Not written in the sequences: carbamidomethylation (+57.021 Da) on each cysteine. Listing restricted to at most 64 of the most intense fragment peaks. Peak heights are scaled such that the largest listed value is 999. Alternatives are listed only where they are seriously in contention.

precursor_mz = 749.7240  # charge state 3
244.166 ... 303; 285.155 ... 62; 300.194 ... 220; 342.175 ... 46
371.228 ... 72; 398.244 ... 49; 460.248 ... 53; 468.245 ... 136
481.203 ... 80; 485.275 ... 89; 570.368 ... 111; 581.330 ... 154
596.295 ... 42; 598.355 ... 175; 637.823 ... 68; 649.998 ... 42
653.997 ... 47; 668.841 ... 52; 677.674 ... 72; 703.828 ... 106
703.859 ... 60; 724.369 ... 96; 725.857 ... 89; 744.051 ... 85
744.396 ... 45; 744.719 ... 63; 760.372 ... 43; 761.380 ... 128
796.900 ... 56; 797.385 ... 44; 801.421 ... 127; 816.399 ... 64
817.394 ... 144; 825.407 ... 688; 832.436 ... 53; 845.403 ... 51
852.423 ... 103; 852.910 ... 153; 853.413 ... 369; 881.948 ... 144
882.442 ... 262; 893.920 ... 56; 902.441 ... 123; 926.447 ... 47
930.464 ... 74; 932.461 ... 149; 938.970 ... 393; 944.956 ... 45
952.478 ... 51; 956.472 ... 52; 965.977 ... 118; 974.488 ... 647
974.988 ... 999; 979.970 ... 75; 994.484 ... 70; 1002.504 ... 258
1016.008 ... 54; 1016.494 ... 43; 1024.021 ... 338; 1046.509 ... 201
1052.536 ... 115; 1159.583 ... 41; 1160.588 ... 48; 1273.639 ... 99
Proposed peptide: SLVANLGAANHFTVQHLDDPK
Confidence: near certain
Modified residues: none
Chemical formula: C99H155N29O31
Calculated mass: 2246.1444 Da
Precursor mass error: +2.6 ppm
Share of listed intensity explained: 65%
Cleavages seen: 13 of 20
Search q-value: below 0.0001
Precursor neutral mass: 2246.150 Da
Residues whose order the peaks leave open: S1-L2, H11-F12, T13-V14, H16-D19, P20-K21
Fragment matches: y2 (244.17), y6 (724.37), y7 (852.42), y9 (1052.54), y11(2+) (668.84), y12(2+) (725.86), y13(2+) (761.38), y14(2+) (796.90), y15(2+) (825.41), y16(2+) (881.95), y17(2+) (938.97), y18(2+) (974.49), y18(3+) (650.00), y19(2+) (1024.02), b3 (300.19), b4 (371.23), b5 (485.28), b6 (598.36), b19(2+) (1002.50), y5-H2O(2+) (285.16), y15-H2O(2+) (816.40), y17-NH3(2+) (930.46), y18-NH3(2+) (965.98), b5-NH3 (468.25), b6-NH3 (581.33), p-NH3(3+) (744.05), HLDD internal (481.20), y18(2+) 13C (974.99)

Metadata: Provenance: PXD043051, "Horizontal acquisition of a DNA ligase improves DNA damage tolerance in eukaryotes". The analysed material came from Adineta vaga. Sample conditions: material: whole animal soluble protein extract. Proteolytic enzyme: trypsin. Instrument used: timsTOF Pro.